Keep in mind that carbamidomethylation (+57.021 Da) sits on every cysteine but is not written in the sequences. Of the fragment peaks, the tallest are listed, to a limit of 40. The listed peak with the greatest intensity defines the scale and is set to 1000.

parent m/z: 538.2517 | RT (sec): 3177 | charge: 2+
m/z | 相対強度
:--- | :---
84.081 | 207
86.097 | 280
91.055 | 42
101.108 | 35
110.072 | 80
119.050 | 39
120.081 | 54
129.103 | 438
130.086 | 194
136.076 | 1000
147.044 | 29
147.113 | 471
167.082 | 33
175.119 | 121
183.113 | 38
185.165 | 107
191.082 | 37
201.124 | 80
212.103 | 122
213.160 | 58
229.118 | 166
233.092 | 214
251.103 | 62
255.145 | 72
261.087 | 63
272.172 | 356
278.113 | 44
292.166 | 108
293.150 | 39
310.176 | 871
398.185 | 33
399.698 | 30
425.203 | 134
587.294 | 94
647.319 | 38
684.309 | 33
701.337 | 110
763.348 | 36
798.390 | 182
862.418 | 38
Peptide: YNPNWEPR
How sure: 0.99
Other possibilities: n/a
Mods: none; Error: +0.5 ppm; Cleavages seen: 5 of 7; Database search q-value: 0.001; Measured neutral mass: 1074.489 Da; Residues the ladder does not order: Y1-N2, W5-E6
Annotation: imm. Y at 136.076 | y1 at 175.119 | y2-17 at 255.145 | b2-17 at 261.087 | y2 at 272.172 | b2 at 278.113 | PNW internal at 398.185 | y6^2+ at 399.698 | y4 at 587.294 | y5-17 at 684.309 | y5 at 701.337 | y6 at 798.390

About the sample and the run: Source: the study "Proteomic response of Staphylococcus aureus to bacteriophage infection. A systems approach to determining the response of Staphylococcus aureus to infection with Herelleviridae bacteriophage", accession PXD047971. Sample origin: Staphylococcus aureus. The study asks how a phage-resistant clinical Staphylococcus aureus strain of sequence type 239 responds to infection with a Herelleviridae phage. Exponential cultures were either infected with phage vB_SauM-515A1 at MOI 10 or left uninfected for 30 min, in three biological replicates, and analysed by proteomics alongside transcriptomics. Sample conditions: strain: SA191REV (sequence type 239); material: cells; medium: LB. The peptides come from proteins digested with trypsin. Acquisition instrument: Q Exactive HF.